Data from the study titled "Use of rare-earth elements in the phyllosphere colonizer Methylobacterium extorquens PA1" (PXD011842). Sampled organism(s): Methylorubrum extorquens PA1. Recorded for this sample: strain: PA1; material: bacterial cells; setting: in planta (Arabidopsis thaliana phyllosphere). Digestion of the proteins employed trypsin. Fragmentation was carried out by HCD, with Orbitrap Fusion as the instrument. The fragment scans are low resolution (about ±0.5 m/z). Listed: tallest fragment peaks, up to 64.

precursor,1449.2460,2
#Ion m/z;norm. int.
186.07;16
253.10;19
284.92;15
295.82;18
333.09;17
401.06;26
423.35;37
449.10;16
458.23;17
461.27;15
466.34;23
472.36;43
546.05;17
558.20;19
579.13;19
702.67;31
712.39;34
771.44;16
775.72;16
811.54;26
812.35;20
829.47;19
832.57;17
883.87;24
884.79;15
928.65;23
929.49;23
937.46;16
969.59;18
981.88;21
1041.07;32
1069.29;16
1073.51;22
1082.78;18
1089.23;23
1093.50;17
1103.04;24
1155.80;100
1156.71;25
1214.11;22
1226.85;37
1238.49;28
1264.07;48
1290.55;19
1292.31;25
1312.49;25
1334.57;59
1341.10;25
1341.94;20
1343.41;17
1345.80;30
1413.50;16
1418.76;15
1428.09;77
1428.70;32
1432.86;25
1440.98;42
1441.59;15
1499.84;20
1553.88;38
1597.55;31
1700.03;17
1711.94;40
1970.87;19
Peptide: none found